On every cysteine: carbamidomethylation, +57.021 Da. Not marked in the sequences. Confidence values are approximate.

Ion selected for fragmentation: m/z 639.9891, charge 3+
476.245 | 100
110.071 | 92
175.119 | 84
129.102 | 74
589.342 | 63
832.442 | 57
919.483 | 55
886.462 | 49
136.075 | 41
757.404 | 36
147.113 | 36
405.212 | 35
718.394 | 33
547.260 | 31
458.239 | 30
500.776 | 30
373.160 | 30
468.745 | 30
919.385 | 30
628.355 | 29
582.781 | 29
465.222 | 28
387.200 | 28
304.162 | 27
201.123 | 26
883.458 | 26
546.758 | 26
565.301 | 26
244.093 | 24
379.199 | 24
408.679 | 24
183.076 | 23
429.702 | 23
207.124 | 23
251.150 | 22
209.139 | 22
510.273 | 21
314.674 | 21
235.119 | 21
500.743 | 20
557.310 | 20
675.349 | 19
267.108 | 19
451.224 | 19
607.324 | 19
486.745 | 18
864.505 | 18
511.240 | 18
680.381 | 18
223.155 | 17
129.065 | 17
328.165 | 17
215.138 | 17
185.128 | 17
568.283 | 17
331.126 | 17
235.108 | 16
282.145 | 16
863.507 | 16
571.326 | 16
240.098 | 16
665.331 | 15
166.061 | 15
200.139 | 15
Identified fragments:
175.119: y1 +R
304.162: y2 +E
405.212: y3 +T
476.245: y4 +A
589.342: y5 +L
200.139: b2 +KA
557.310: b5 +TQQ
314.674: b6^2 +A
379.199: b7^2 +E
387.200: y3-H2O
458.239: y4-H2O
571.326: y5-H2O
First choice: KATQQAEQLSN(deam)ELATER [weak] / KATQQAEQ(deam)LSNELATER [very weak]
Protein match: Myosin-11 (MYH11, P35749); Position in protein: 1761-1777; Species: Homo sapiens; Neutral mass: 1916.945 Da

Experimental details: Organism(s): Homo sapiens. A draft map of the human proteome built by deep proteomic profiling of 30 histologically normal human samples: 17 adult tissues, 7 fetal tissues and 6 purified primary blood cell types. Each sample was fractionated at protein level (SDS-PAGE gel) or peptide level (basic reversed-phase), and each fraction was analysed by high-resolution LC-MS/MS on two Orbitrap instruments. Conditions of this sample: clinical group: histologically normal; time: adult; material: colon; extract: SDS-PAGE gel protein fractionation; method: gel fractionation, LTQ Orbitrap Elite; fraction: 05. Enzyme used for proteolysis: trypsin. Precursors were fragmented using HCD.